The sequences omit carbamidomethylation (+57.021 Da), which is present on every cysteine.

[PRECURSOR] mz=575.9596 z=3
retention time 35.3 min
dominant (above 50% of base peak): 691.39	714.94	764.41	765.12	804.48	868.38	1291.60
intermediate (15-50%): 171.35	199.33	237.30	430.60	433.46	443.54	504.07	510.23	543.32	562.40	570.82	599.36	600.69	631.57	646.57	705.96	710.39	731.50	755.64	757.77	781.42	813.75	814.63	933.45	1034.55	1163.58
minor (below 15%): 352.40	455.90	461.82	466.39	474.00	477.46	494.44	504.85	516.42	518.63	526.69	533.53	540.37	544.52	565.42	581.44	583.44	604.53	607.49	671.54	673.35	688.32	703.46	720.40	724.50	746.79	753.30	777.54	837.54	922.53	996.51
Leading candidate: VVVHKETELEEERE
Confidence: almost certain, 99%
Chemical formula: C73H120N20O28; Precursor error: -0.6 ppm; Matched intensity: 53%; Backbone bonds with an ion: 10 of 13; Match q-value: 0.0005; Species: Pogona vitticeps; Neutral mass: 1724.857 Da; Order taken from the database: E11-E14
Explained peaks:
mz,ion
714.94,y11++
764.41,y12++
691.39,y5
804.48,y6
1291.60,y10
813.75,y13++
510.23,y12+++
562.40,y4
171.35,a2
1163.58,y9
646.57,y10++
199.33,b2
543.32,y13+++
755.64,y12-H2O++
1034.55,y8
705.96,y11-H2O++
933.45,y7
922.53,b8
518.63,b9++
673.35,y5-H2O
461.82,b8++

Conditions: Sample: Pogona vitticeps. Proteolysis: trypsin. Analysis was carried out on Orbitrap Fusion Lumos. Fragment tolerance: 0.5 m/z.